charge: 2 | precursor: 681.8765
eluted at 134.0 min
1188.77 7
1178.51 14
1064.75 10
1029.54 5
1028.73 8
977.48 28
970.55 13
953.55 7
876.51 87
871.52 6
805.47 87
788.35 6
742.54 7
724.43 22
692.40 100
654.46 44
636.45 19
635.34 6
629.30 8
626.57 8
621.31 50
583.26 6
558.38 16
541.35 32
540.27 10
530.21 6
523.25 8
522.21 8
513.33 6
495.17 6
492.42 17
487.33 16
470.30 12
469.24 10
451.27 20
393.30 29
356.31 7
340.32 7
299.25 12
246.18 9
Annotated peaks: 246.18 -> y2 +AR, 393.30 -> y3 +F, 492.42 -> y4 +V, 621.31 -> y5 +E, 692.40 -> y6 +A, 805.47 -> y7 +I, 876.51 -> y8 +A, 977.48 -> y9 +T, 1064.75 -> y10 +S, 1178.51 -> y11 +N, 299.25 -> b3 +IAN, 487.33 -> b5 +ST, 558.38 -> b6 +A, 742.54 -> b8 +IA, 871.52 -> b9 +E, 970.55 -> b10 +V, 1188.77 -> b12 +FA, 788.35 -> y7-NH3, 469.24 -> b5-H2O, 470.30 -> b5-NH3, 540.27 -> b6-H2O, 541.35 -> b6-NH3, 654.46 -> b7-NH3, 724.43 -> b8-H2O, 953.55 -> b10-NH3, 530.21 -> a6
Ranked matches:
- IANSTAIAEVFAR, almost certain, 99%
Elemental formula: C60H99N17O19
Calculated mass: 1361.7303 Da
Precursor error: +6.0 ppm
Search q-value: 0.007
Residues the ladder does not order: I1-A2

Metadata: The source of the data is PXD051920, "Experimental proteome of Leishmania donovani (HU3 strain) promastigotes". Material from Leishmania donovani was analysed. The sample was digested using trypsin. Data were collected on LTQ Orbitrap Velos. Fragment tolerance: 0.5 m/z.